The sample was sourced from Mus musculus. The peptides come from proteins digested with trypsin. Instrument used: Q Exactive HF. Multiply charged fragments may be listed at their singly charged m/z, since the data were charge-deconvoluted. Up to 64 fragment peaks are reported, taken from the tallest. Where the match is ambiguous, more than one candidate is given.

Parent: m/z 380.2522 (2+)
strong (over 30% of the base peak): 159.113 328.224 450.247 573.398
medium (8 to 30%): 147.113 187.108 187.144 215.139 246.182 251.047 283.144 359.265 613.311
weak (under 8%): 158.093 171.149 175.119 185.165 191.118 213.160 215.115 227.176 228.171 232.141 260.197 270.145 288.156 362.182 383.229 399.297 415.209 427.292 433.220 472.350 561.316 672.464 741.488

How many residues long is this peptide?
Residue count: 7.

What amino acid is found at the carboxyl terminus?
Lysine, symbol K.

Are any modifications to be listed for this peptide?
No, none.

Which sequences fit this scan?
SVTLLVK [near certain, 99%]

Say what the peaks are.
* 159.113 = a2
* 573.398 = y5
* 328.224 = y6-NH3^2
* 215.139 = int. TL
* 187.144 = int. TL-CO
* 246.182 = y2
* 187.108 = b2
* 359.265 = y3
* 147.113 = y1
* 472.350 = y4
* 427.292 = int. VTLL
* 185.165 = int. LV-CO
* 672.464 = y6
* 270.145 = b3-H2O
* 288.156 = b3
* 228.171 = y2-H2O
* 227.176 = int. LL
* 383.229 = b4-H2O
* 213.160 = int. LV

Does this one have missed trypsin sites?
Zero missed sites.

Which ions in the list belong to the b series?
b2 and b3.

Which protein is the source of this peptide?
T-complex protein 1 subunit zeta (Cct6a, P80317), residues 371 to 377; the same sequence is also encoded elsewhere (other genes: 1).

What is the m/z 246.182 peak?
At m/z 246.182: y2, corresponding to the last 2 residues (VK), charge 1+.